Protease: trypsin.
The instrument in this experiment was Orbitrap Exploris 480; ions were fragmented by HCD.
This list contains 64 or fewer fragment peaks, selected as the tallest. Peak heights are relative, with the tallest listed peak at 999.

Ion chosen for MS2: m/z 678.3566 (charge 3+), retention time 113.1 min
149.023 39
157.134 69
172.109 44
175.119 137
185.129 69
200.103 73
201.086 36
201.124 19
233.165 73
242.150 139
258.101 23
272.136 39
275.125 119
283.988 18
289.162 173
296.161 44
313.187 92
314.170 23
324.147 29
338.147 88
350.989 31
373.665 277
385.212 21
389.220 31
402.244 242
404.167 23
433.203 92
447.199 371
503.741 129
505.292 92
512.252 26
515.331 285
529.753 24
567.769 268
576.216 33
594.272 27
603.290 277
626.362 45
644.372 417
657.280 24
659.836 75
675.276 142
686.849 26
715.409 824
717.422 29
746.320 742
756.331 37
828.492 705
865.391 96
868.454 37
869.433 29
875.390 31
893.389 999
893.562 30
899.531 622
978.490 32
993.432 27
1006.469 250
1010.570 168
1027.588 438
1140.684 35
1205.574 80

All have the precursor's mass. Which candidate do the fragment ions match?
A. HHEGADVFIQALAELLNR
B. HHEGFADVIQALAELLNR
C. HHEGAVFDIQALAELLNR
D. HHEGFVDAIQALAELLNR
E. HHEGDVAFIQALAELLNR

E = HHEGDVAFIQALAELLNR. Matched b and y ions stand at 22 for A, 20 for B, 20 for C, 20 for D and 24 for E.

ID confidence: very strong, 99%
Interpreted peaks:
893.389 b8
715.409 y6
746.320 b7
828.492 y7
899.531 y8
1027.588 y9
644.372 y5
447.199 b8²⁺
515.331 y4
373.665 b7²⁺
603.290 b11²⁺
567.769 b10²⁺
1006.469 b9
402.244 y3
289.162 y2
1010.570 y9-NH3
242.150 internal-IQ
175.119 y1
503.741 b9²⁺
275.125 b2
865.391 a8
505.292 y9-H2O²⁺
313.187 internal-IQA
338.147 b6²⁺
1205.574 b11
659.836 b12²⁺
200.103 internal-QA
157.134 internal-AL-CO
185.129 internal-AL
626.362 y5-H2O
296.161 internal-LAE-H2O
172.109 internal-QA-CO
272.136 y2-NH3
201.086 internal-AE
1140.684 y10
576.216 b5
389.220 internal-FIQ
657.280 b6-H2O
404.167 b3
314.170 internal-LAE